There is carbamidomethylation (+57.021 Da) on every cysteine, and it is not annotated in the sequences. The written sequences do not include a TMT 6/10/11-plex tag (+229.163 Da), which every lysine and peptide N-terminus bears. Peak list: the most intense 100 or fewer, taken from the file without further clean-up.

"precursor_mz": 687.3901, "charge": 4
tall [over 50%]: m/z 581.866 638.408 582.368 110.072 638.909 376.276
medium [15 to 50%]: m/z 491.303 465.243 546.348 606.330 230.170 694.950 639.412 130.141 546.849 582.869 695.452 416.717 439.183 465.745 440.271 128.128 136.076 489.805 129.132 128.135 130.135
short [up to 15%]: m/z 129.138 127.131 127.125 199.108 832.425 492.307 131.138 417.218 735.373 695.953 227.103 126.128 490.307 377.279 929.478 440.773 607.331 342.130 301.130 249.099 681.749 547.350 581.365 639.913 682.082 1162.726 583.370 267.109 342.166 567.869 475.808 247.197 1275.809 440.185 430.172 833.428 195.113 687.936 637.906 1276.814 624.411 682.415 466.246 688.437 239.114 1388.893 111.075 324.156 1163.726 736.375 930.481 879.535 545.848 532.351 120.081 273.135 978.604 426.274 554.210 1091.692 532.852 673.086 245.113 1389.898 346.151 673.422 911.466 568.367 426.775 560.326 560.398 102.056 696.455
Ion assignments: y1 +K at 376.276, y2 +D at 491.303, y3 +D at 606.330, y4 +E at 735.373, y5 +P at 832.425, y5++ at 416.717, y6 +P at 929.478, y6++ at 465.243, b3 +KYE at 879.535, b3++ at 440.271, b4 +V at 978.604, b4++ at 489.805, b5 +L at 1091.692, b5++ at 546.348, b6 +A at 1162.726, b6++ at 581.866, b7 +L at 1275.809, b7++ at 638.408, b8 +L at 1388.893, b8++ at 694.950, y6-H2O at 911.466, internal-PP at 195.113, internal-EP-CO at 199.108, internal-EP at 227.103, internal-HE-CO at 239.114, internal-HE-H2O at 249.099, internal-HE at 267.109, internal-YH-CO at 273.135, internal-YH at 301.130, internal-EPP at 324.156, internal-PED at 342.130, internal-YHE at 430.172, internal-PPED at 439.183, internal-PPEDD at 554.210, Imm-E at 102.056, Imm-H at 110.072, Imm-Y at 136.076, intact tag at 230.170, reporter at 126.128, reporter at 127.125, reporter at 127.131, reporter at 128.128, reporter at 128.135, reporter at 129.132, reporter at 129.138, reporter at 130.135, reporter at 130.141, reporter at 131.138, Imm-H isotope at 111.075, y1 isotope at 377.279, y5++ isotope at 417.218, internal-PPED isotope at 440.185, b3++ isotope at 440.773, y6++ isotope at 465.745, y6++ 2nd isotope at 466.246, b4++ isotope at 490.307, y2 isotope at 492.307, b5++ isotope at 546.849, b5++ 2nd isotope at 547.350, b6++ isotope at 582.368, b6++ 2nd isotope at 582.869, b6++ 3rd isotope at 583.370, y3 isotope at 607.331, b7++ isotope at 638.909, b7++ 2nd isotope at 639.412, b7++ 3rd isotope at 639.913, b8++ isotope at 695.452, b8++ 2nd isotope at 695.953, b8++ 3rd isotope at 696.455, y4 isotope at 736.375, y5 isotope at 833.428, y6 isotope at 930.481, b6 isotope at 1163.726, b7 isotope at 1276.814, b8 isotope at 1389.898
Likeliest peptide: KYEVLALLYHEPPEDDK (prob. 99%)
PTMs: only the fixed ones
Calculated mass: 2745.5198 Da
Share of listed intensity explained: 92%
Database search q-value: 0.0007
Protein match: Calsequestrin-1 (Casq1, O09165)
Observed mass: 2745.531 Da

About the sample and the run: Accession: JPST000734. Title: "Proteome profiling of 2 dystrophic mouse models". Material from Mus musculus was analysed. Conditions of this sample: strain: C57BL/6 background; material: tibialis anterior muscle; health: mixed: healthy and Duchenne muscular dystrophy models; time: 16 weeks of age; multiplexed genotypes: wild type, mdx, mdx52 (3 mice each); fraction: IEF fraction 55. Protease used: trypsin. Spectra from Q Exactive, fragmentation method HCD.